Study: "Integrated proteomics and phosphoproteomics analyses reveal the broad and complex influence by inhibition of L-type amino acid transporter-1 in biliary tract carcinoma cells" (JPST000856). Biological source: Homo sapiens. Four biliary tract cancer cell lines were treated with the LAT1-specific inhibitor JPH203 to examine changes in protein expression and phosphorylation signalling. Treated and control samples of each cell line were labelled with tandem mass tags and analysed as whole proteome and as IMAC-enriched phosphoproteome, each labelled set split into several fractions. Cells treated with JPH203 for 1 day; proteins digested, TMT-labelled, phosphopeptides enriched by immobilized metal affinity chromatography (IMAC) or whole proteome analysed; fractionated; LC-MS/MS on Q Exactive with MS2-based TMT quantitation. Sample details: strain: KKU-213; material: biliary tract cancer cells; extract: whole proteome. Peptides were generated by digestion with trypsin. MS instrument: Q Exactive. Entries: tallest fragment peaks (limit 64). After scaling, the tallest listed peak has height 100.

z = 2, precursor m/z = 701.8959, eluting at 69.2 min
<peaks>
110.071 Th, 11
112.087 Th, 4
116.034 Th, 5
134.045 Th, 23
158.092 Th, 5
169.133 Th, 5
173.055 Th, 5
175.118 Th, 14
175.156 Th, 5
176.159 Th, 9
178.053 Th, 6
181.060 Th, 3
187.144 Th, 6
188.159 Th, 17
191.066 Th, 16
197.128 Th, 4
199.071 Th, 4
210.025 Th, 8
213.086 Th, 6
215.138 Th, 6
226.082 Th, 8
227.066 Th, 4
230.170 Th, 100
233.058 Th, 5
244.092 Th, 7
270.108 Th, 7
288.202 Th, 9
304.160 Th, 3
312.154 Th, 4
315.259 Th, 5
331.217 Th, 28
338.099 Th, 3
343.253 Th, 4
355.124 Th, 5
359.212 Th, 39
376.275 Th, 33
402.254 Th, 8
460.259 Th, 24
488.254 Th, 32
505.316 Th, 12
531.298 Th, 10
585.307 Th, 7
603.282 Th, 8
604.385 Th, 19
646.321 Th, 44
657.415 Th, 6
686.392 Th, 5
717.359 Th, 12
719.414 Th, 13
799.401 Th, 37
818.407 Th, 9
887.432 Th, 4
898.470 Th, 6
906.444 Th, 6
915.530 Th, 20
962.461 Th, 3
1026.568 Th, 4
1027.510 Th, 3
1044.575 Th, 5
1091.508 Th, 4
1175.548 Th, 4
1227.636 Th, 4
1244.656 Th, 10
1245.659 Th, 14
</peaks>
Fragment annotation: 376.275 y1 +K(+229.16), 505.316 y2 +E, 604.385 y3 +V, 719.414 y4 +D, 915.530 y6 +PV, 1044.575 y7 +E, 359.212 b1 +(+229.16)-E, 488.254 b2 +E, 585.307 b3 +P, 799.401 b5 +VD, 898.470 b6 +V, 1027.510 b7 +E, 1026.568 y7-H2O, 331.217 a1, 460.259 a2, 312.154 internal-PVD, 230.170 whole tag
Ranking: {"(+229.16)-EEPVDVEK(+229.16)": 0.99}
Explained intensity: 51%
Observed mass: 1401.777 Da
Order not shown by the fragments: none